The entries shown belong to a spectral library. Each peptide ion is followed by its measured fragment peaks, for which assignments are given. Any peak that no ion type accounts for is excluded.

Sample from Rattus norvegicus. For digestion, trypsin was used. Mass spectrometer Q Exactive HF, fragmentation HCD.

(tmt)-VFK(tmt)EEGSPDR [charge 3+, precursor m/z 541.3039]
112.087 8 immonium R-NH3
120.081 22 immonium F
158.092 9 y1-NH3
175.119 100 y1
230.171 39 cleaved tag
301.244 9 a1
329.238 16 b1
370.172 16 y3-NH3
417.286 4 b3^2
481.809 8 b4^2
535.300 7 prec-H2O^3
574.838 7 b6^2
609.352 7 b7-H2O^2
618.362 21 b7^2
647.339 18 y9^2
660.294 7 y6
724.397 50 b9^2
Match confidence: confident, 99%

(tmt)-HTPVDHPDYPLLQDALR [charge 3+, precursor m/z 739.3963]
110.072 61 immonium H
136.076 11 immonium Y
175.119 22 y1
230.171 100 cleaved tag
359.242 12 y3
367.231 10 b1
376.152 8 internal PDY
390.216 10 b5^2
413.204 20 internal TPVD
458.749 15 b6^2
468.279 20 b2
555.786 6 b8-H2O^2
564.785 22 b8^2
602.328 8 y5
664.405 6 b4
697.411 8 y6-H2O
715.407 7 y6
733.404 10 prec-H2O^3
779.428 51 b5
898.471 7 b6-H2O
916.481 23 b6
925.548 46 y8
1088.607 21 y9
1203.645 8 y10
1300.678 23 y11
Match confidence: confident, 99%

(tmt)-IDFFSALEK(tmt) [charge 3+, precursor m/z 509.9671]
102.056 9 immonium E
120.081 99 immonium F
215.141 5 internal LE-CO
230.171 24 cleaved tag
243.136 5 internal LE
244.158 5 y2-H2O^2
343.256 9 b1
376.276 75 y1
458.283 27 b2
487.308 8 y2-H2O
505.321 100 y2
577.359 6 a3
605.352 56 b3
618.404 35 y3
689.441 11 y4
752.421 22 b4
821.440 41 b5-H2O
839.451 25 b5
892.475 12 b6-H2O
910.492 22 b6
Match confidence: confident, 99%

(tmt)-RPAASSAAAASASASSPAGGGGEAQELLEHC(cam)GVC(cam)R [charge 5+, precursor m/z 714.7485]
102.055 6 immonium E
110.072 6 immonium H
141.066 7 internal AS-H2O
141.102 14 internal PA-CO
159.077 11 internal AS
169.097 15 internal PA
175.120 8 y1
185.092 4 internal SP
226.119 7 internal PAG
230.170 9 cleaved tag
335.151 6 y2
471.273 23 b8^2
491.239 10 y4
506.791 50 b9^2
542.310 67 b10^2
576.821 52 b11-H2O^2
585.826 48 b11^2
612.339 27 b12-H2O^2
621.345 42 b12^2
651.268 17 y5
655.856 56 b13-H2O^2
664.861 45 b13^2
666.302 31 y19^3
691.372 22 b14-H2O^2
700.379 24 b14^2
734.891 32 b15-H2O^2
736.349 7 y12^2
743.891 15 b15^2
778.407 20 b16-H2O^2
787.411 10 b16^2
788.318 21 y6
857.878 7 y15^2
858.385 8 y15^2 isotope
886.388 14 y16^2
914.908 47 y17^2
917.374 21 y7
950.429 30 y18^2
990.448 11 y19-NH3^2
998.954 100 y19^2
1030.460 16 y8
1042.472 10 y20^2
1083.598 5 b10
1085.983 7 y21^2
1143.546 10 y9
1191.540 8 y24-H2O^2
1272.593 9 y10
1400.638 7 y11
1471.670 5 y12
Match confidence: confident, 98%

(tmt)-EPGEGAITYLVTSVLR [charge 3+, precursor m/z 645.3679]
102.055 9 immonium E
136.076 69 immonium Y
175.120 24 y1
230.171 26 cleaved tag
271.177 8 y2-NH3
288.204 9 y2
300.194 4 internal SVL
359.214 16 b1
378.200 6 internal ITY
387.272 8 y3
474.308 16 y4
513.292 5 b3
575.352 57 y5
642.334 12 b4
674.422 74 y6
699.354 48 b5
702.402 16 y13-H2O^2
742.398 8 a6
770.388 100 b6
787.508 54 y7
883.472 19 b7
950.570 36 y8
966.507 26 b8-H2O
984.517 15 b8
1051.618 40 y9
1147.589 8 b9
1164.706 6 y10
Match confidence: confident, 99%